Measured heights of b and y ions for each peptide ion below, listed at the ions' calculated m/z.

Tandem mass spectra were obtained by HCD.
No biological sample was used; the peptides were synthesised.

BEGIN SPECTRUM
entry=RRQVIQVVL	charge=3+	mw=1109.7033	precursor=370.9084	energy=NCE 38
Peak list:
132.10 733 <y(1)>
221.14 109 <b(3)(2+)>
270.67 245 <b(4)(2+)>
313.21 472 <b(2)>
327.21 340 <b(5)(2+)>
391.24 848 <b(6)(2+)>
571.38 999 <y(5)>
653.42 160 <b(5)>
781.48 99 <b(6)>
END SPECTRUM

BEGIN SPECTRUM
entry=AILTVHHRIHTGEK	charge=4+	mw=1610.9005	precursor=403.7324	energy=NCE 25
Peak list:
147.11 30 <y(1)>
185.13 88 <b(2)>
217.62 1 <y(4)(2+)>
276.16 3 <y(2)>
286.15 2 <y(5)(2+)>
298.21 3 <b(3)>
326.51 3 <y(8)(3+)>
333.18 9 <y(3)>
342.69 2 <y(6)(2+)>
372.20 44 <y(9)(3+)>
405.22 58 <y(10)(3+)>
420.74 19 <y(7)(2+)>
434.22 17 <y(4)>
438.91 176 <y(11)(3+)>
476.60 999 <y(12)(3+)>
489.27 114 <y(8)(2+)>
489.27 114 <b(13)(3+)>
514.30 52 <y(13)(3+)>
557.80 158 <y(9)(2+)>
571.28 8 <y(5)>
607.33 161 <y(10)(2+)>
657.85 191 <y(11)(2+)>
684.37 5 <y(6)>
714.40 23 <y(12)(2+)>
840.47 3 <y(7)>
977.53 8 <y(8)>
1114.59 1 <y(9)>
END SPECTRUM

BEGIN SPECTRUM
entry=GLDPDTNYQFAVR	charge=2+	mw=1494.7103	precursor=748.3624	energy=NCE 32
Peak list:
171.11 386 <b(2)>
175.12 277 <y(1)>
274.19 137 <y(2)>
286.14 222 <b(3)>
345.22 234 <y(3)>
492.29 402 <y(4)>
599.27 25 <b(6)>
605.80 875 <y(10)(2+)>
620.35 492 <y(5)>
663.31 60 <y(11)(2+)>
783.41 483 <y(6)>
897.46 545 <y(7)>
998.51 706 <y(8)>
1113.53 566 <y(9)>
1210.59 999 <y(10)>
1325.61 143 <y(11)>
END SPECTRUM

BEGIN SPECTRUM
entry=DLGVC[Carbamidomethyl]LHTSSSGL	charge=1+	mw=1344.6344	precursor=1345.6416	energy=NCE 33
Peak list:
229.12 50 <b(2)>
276.16 22 <y(3)>
286.14 187 <b(3)>
385.21 212 <b(4)>
545.24 288 <b(5)>
551.27 71 <y(6)>
658.32 289 <b(6)>
688.33 999 <y(7)>
795.38 882 <b(7)>
801.41 205 <y(8)>
896.43 554 <b(8)>
961.44 222 <y(9)>
983.46 186 <b(9)>
1070.49 94 <b(10)>
1117.53 120 <y(11)>
1157.53 57 <b(11)>
1214.55 82 <b(12)>
1230.61 89 <y(12)>
END SPECTRUM

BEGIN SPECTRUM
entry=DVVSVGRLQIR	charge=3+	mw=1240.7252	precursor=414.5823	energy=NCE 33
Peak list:
175.12 333 <y(1)>
215.10 103 <b(2)>
288.20 60 <y(2)>
371.74 40 <y(6)(2+)>
421.27 89 <y(7)(2+)>
464.79 604 <y(8)(2+)>
514.32 999 <y(9)(2+)>
529.35 55 <y(4)>
END SPECTRUM

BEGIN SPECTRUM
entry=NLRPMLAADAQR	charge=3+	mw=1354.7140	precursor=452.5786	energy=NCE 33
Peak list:
175.12 350 <y(1)>
187.61 10 <y(3)(2+)>
192.62 57 <b(3)(2+)>
228.13 41 <b(2)>
241.15 28 <b(4)(2+)>
245.12 20 <y(4)(2+)>
280.64 36 <y(5)(2+)>
303.18 121 <y(2)>
306.67 42 <b(5)(2+)>
316.16 10 <y(6)(2+)>
363.21 64 <b(6)(2+)>
374.21 972 <y(3)>
384.24 279 <b(3)>
398.73 66 <b(7)(2+)>
434.25 19 <b(8)(2+)>
486.75 7 <y(9)(2+)>
489.24 999 <y(4)>
560.28 983 <y(5)>
564.80 240 <y(10)(2+)>
591.31 7 <b(11)(2+)>
612.33 918 <b(5)>
621.34 111 <y(11)(2+)>
631.32 787 <y(6)>
725.41 563 <b(6)>
744.40 93 <y(7)>
796.45 248 <b(7)>
867.49 16 <b(8)>
875.44 14 <y(8)>
972.49 38 <y(9)>
982.51 13 <b(9)>
END SPECTRUM

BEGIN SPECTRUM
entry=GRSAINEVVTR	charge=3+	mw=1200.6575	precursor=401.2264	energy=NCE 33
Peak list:
175.12 502 <y(1)>
186.60 4 <b(4)(2+)>
188.12 15 <y(3)(2+)>
237.66 6 <y(4)(2+)>
276.17 287 <y(2)>
300.17 81 <b(6)(2+)>
301.16 55 <b(3)>
364.69 25 <b(7)(2+)>
372.20 421 <b(4)>
375.24 999 <y(3)>
463.76 21 <b(9)(2+)>
474.30 305 <y(4)>
485.28 217 <b(5)>
599.33 183 <b(6)>
603.35 99 <y(5)>
717.39 40 <y(6)>
728.37 178 <b(7)>
827.44 5 <b(8)>
END SPECTRUM

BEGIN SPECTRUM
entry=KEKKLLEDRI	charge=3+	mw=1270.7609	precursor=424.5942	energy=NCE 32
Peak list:
132.10 53 <y(1)>
257.67 9 <b(4)(2+)>
258.14 72 <b(2)>
288.20 184 <y(2)>
314.21 55 <b(5)(2+)>
323.18 31 <y(5)(2+)>
370.76 44 <b(6)(2+)>
386.24 71 <b(3)>
403.23 295 <y(3)>
443.77 108 <y(7)(2+)>
492.79 15 <b(8)(2+)>
507.82 136 <y(8)(2+)>
514.33 45 <b(4)>
532.27 999 <y(4)>
572.34 143 <y(9)(2+)>
627.42 37 <b(5)>
645.36 914 <y(5)>
758.44 479 <y(6)>
886.54 233 <y(7)>
END SPECTRUM